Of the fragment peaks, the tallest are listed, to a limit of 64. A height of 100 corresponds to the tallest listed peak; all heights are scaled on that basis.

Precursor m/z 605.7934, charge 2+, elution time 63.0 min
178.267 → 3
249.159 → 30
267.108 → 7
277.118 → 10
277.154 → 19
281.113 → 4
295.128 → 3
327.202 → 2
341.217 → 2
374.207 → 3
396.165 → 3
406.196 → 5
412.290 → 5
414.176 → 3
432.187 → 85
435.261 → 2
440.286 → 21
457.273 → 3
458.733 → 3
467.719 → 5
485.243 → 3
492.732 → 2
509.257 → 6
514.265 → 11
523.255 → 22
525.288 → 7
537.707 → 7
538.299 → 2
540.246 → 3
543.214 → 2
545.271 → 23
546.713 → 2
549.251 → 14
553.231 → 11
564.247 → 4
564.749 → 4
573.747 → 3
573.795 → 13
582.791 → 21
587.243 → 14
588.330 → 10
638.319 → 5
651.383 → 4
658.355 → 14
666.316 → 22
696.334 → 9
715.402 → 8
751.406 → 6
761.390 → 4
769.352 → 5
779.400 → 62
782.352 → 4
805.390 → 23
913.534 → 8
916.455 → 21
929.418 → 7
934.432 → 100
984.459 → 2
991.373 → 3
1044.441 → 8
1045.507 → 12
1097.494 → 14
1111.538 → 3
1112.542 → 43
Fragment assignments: 249.159 is a2, 267.108 is internal HE, 277.118 is y2-18, 277.154 is b2, 295.128 is y2, 406.196 is b3, 414.176 is y3-18, 432.187 is y3, 458.733 is b7^2+, 467.719 is y7^2+, 523.255 is b8^2+, 540.246 is y8-18^2+, 545.271 is y4, 549.251 is y8^2+, 553.231 is b4, 573.795 is parent-64^2+, 638.319 is a5, 658.355 is y5, 666.316 is b5, 715.402 is b6-64, 751.406 is a6, 761.390 is b6-18, 779.400 is b6, 805.390 is y6, 916.455 is b7, 934.432 is y7, 1045.507 is b8, 1097.494 is y8
Peptide matches: {"IYEM[Oxidation]ILHEF": 0.99}
Elemental formula: C57H83N11O16S
Error: -1.4 ppm
Matched intensity: 69%
From protein: Vacuolar protein sorting-associated protein 41 homolog (VPS41, P49754)
Residues: 460-468
Organism: Homo sapiens
Measured neutral mass: 1209.572 Da

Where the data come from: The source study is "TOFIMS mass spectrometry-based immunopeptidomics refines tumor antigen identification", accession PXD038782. The sample under study is from Homo sapiens. The sample: extract: HLA ligand immunoaffinity purification; method: Orbitrap Fusion Lumos DDA. The peptides were not produced by a protease digestion step. These are CID spectra.